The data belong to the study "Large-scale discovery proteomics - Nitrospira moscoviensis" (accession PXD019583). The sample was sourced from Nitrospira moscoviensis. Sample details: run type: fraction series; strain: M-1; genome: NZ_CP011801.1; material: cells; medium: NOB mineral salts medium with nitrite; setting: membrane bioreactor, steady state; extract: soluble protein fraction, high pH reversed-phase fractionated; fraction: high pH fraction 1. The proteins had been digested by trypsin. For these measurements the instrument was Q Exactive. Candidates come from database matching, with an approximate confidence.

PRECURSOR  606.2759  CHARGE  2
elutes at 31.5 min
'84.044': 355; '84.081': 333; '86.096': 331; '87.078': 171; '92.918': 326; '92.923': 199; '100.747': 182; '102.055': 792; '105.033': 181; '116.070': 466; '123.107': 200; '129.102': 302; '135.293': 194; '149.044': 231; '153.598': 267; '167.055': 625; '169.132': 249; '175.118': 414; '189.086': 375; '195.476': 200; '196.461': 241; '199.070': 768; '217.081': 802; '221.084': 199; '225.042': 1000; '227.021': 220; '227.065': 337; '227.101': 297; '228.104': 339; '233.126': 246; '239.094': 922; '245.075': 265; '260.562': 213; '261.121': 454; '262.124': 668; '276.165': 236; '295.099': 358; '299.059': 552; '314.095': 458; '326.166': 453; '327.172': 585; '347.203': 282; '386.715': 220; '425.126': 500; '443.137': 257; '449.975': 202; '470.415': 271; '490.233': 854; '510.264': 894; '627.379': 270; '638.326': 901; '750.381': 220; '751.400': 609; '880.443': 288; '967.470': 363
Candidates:
* EDSELQYATR: 0.99
Calculated mass: 1210.5466 Da
Error: -7.7 ppm
Intensity explained: 34%
Bond coverage: 8 of 9
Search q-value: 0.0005
From protein: Putative Acriflavine resistance protein A (NITMOv2_2411, A0A0K2GCZ0)
Position in protein: 132-141
Organism: Nitrospira moscoviensis
Neutral mass: 1210.537 Da
Marked peaks:
m/z 84.044: imm E-H2O
m/z 86.096: imm L/I
m/z 102.055: a1
m/z 175.118: y1
m/z 217.081: a2
m/z 227.065: b2-H2O
m/z 245.075: b2
m/z 276.165: y2
m/z 314.095: b3-H2O
m/z 347.203: y3
m/z 443.137: b4-H2O
m/z 510.264: y4
m/z 638.326: y5
m/z 751.400: y6
m/z 880.443: y7
m/z 967.470: y8